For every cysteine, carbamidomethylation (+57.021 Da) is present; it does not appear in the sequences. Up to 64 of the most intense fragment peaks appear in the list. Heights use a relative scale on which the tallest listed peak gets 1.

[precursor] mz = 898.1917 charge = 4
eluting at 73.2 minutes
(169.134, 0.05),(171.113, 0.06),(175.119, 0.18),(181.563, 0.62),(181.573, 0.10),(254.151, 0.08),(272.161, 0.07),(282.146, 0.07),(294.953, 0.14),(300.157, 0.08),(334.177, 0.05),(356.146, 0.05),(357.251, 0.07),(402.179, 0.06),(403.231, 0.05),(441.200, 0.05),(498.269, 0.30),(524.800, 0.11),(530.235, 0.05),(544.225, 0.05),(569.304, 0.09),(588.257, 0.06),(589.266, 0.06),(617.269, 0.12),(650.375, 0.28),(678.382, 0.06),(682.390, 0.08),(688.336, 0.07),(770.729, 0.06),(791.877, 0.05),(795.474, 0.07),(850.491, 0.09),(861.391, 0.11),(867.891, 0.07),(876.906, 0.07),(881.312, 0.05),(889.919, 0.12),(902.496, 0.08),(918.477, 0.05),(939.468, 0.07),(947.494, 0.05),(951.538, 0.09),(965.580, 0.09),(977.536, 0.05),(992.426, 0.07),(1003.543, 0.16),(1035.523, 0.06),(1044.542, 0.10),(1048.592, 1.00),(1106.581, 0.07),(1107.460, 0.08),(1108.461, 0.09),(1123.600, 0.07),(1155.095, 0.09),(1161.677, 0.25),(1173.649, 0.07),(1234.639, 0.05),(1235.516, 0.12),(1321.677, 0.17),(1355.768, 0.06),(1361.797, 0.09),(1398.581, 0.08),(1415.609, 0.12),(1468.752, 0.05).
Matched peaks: 175.119 (y1+), 650.375 (y5+), 850.491 (y7+), 951.538 (y8+), 1048.592 (y9+), 524.800 (y9++), 1161.677 (y10+), 1361.797 (y12+), 402.179 (b3+), 530.235 (b4+), 617.269 (b5+), 861.391 (b7+), 992.426 (b8+), 1107.460 (b9+), 1235.516 (b10+), 1398.581 (b11+), 544.225 (internal K[+42.0106]EED), 1108.461 (b9+ M+1)
Proposed peptide: TYHQSPFMDQYK[+42.0106]EEDSTVSILPTSLPQIHR [near certain, 99%]
Molecular formula: C159H241N41O52S | Explained intensity: 41% | Bonds covered: 15 of 29 | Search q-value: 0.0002 | Source protein: Carbon catabolite-derepressing protein kinase (SNF1, P06782) | Location: 450-479 | Observed mass: 3588.738 Da | Order taken from the database: T1-H3, P6-F7, K12-V18, S19-I20, S24-L25, P26-H29

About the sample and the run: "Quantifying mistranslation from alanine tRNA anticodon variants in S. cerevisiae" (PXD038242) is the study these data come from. Organism of origin: Saccharomyces cerevisiae. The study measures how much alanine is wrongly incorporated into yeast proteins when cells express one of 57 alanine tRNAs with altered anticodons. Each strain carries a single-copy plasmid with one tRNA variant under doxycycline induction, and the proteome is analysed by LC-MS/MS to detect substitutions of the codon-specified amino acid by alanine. Sample details: material: cells; medium: medium lacking leucine and uracil. The proteins underwent trypsin digestion. Spectra were acquired by HCD fragmentation; the instrument was Orbitrap Eclipse.